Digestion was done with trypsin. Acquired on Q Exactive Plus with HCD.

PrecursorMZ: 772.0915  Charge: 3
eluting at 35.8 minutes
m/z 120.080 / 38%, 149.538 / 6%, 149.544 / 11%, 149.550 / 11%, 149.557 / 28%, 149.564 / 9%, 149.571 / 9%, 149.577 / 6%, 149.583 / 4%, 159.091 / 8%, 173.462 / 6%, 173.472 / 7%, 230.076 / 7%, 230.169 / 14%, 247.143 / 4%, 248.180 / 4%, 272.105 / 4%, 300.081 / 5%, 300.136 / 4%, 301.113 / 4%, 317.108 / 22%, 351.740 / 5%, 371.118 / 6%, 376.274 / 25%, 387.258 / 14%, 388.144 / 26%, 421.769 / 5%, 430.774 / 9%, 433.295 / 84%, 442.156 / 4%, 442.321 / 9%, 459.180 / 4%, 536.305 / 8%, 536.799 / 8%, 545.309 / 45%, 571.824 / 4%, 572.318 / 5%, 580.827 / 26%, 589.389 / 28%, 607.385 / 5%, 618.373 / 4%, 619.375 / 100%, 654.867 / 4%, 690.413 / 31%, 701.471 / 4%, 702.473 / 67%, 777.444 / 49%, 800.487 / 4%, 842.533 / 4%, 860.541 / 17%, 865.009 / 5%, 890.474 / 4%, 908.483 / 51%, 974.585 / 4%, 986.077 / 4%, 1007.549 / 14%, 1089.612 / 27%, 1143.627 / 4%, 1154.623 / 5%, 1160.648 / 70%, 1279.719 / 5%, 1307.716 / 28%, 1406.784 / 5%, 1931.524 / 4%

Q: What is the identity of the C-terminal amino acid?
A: K, lysine.

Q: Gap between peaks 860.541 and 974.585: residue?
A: Here the gap is 114.044, a match for asparagine (N) with its residue mass of 114.043.

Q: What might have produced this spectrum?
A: [TMT6plex]-VLFIASNDAFVMSAWGK[TMT6plex] - 99%

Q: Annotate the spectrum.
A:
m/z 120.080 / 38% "imm F", 149.538 / 6% "unknown", 149.544 / 11% "unknown", 149.550 / 11% "unknown", 149.557 / 28% "unknown", 149.564 / 9% "unknown", 149.571 / 9% "unknown", 149.577 / 6% "unknown", 149.583 / 4% "unknown", 159.091 / 8% "imm W", 173.462 / 6% "unknown", 173.472 / 7% "unknown", 230.076 / 7% "internal ND", 230.169 / 14% "cleaved tag", 247.143 / 4% "internal FV", 248.180 / 4% "unknown", 272.105 / 4% "unknown", 300.081 / 5% "unknown", 300.136 / 4% "unknown", 301.113 / 4% "internal NDA", 317.108 / 22% "internal SND", 351.740 / 5% "unknown", 371.118 / 6% "unknown", 376.274 / 25% "y1", 387.258 / 14% "unknown", 388.144 / 26% "internal ASND", 421.769 / 5% "unknown", 430.774 / 9% "unknown", 433.295 / 84% "y2", 442.156 / 4% "unknown", 442.321 / 9% "b2", 459.180 / 4% "unknown", 536.305 / 8% "unknown", 536.799 / 8% "unknown", 545.309 / 45% "unknown", 571.824 / 4% "unknown", 572.318 / 5% "unknown", 580.827 / 26% "unknown", 589.389 / 28% "b3", 607.385 / 5% "unknown", 618.373 / 4% "unknown", 619.375 / 100% "y3", 654.867 / 4% "unknown", 690.413 / 31% "y4", 701.471 / 4% "unknown", 702.473 / 67% "b4", 777.444 / 49% "y5", 800.487 / 4% "unknown", 842.533 / 4% "b6-H2O", 860.541 / 17% "b6", 865.009 / 5% "unknown", 890.474 / 4% "y6-H2O", 908.483 / 51% "y6", 974.585 / 4% "b7", 986.077 / 4% "unknown", 1007.549 / 14% "y7", 1089.612 / 27% "b8", 1143.627 / 4% "b9-NH3", 1154.623 / 5% "y8", 1160.648 / 70% "b9", 1279.719 / 5% "a10", 1307.716 / 28% "b10", 1406.784 / 5% "b11", 1931.524 / 4% "unknown"